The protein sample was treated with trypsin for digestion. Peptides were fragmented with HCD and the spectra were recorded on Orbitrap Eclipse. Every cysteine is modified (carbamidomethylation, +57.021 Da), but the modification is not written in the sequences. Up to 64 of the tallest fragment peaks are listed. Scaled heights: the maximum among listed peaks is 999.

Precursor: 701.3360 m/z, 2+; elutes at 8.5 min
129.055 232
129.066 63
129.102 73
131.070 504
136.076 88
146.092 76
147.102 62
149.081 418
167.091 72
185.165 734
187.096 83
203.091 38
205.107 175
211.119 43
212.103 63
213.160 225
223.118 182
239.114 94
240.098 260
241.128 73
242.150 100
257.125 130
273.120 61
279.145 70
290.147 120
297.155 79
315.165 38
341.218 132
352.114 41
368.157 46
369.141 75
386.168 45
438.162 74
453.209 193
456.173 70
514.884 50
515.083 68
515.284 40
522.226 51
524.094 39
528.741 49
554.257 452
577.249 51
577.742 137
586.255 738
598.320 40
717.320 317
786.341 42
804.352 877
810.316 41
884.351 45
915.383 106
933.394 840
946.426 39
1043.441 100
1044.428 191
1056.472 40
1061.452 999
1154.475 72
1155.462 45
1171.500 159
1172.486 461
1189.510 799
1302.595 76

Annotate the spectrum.
290.147 is y2, 453.209 is y3, 554.257 is y4, 717.320 is y5, 804.352 is y6, 933.394 is y7, 1061.452 is y8, 1189.510 is y9, 1302.595 is y10, 213.160 is b2, 341.218 is b3, 598.320 is b5, 273.120 is y2-NH3, 786.341 is y6-H2O, 915.383 is y7-H2O, 1043.441 is y8-H2O, 1044.428 is y8-NH3, 522.226 is y8-H2O²⁺, 1171.500 is y9-H2O, 1172.486 is y9-NH3, 586.255 is y9-H2O²⁺, 185.165 is a2, 242.150 is int. IQ, 257.125 is int. QQ, 368.157 is int. QQE-H2O, 386.168 is int. QQE, 136.076 is Imm-Y

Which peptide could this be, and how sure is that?
VIQQESYTYRD
Certainty: 0.99

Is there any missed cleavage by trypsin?
After R10; 1 in total.

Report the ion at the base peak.
Peak at m/z 1061.452, assigned y8: the last 8 residues (QESYTYRD), charge 1+.

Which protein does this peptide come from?
Eukaryotic translation initiation factor 3 subunit E (eIF3e, O77410), residues 274 to 284.

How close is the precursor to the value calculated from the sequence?
The calculated value is m/z 701.3359, and the resulting error is +0.2 ppm.